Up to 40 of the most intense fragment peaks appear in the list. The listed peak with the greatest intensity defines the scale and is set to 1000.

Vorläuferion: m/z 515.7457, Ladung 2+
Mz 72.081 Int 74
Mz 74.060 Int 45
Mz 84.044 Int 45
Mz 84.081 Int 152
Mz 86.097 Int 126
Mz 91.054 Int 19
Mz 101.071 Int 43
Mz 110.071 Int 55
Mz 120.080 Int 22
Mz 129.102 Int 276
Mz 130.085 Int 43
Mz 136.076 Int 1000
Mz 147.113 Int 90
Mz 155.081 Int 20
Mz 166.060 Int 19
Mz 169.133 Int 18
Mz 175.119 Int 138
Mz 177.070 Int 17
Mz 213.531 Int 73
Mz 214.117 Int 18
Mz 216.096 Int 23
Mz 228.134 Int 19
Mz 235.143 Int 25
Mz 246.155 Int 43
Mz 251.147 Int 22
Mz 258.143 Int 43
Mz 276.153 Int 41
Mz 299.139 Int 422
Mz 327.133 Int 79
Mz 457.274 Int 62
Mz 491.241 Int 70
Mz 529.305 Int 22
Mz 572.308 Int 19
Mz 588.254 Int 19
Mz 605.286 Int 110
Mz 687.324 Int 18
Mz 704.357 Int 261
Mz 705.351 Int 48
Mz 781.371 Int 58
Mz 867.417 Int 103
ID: YYVNSQEK
Est. probability: 99%
Mods: none | Elemental formula: C46H67N11O16 | Calculated mass: 1029.4767 Da | Intensity explained: 77% | From protein: PH domain-containing protein (DPMN_015267, A0A9D4S5E9) | Location: 272-279 | Precursor neutral mass: 1029.477 Da | Order not shown by the fragments: S5-Q6
Labelled peaks: 147.113 = y1 | 276.153 = y2 | 491.241 = y4 | 605.286 = y5 | 704.357 = y6 | 867.417 = y7 | 327.133 = b2 | 129.102 = y1-H2O | 130.085 = y1-NH3 | 258.143 = y2-H2O | 588.254 = y5-NH3 | 687.324 = y6-NH3 | 299.139 = a2 | 214.117 = int. VN | 216.096 = int. SQ | 72.081 = immonium V | 84.044 = immonium E-H2O | 84.081 = immonium K-NH3 | 101.071 = immonium Q | 136.076 = immonium Y

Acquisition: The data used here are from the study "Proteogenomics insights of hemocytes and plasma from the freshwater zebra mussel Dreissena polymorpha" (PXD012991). Taxon: Dreissena polymorpha. The enzyme used for digestion was trypsin. Which instrument? Q Exactive.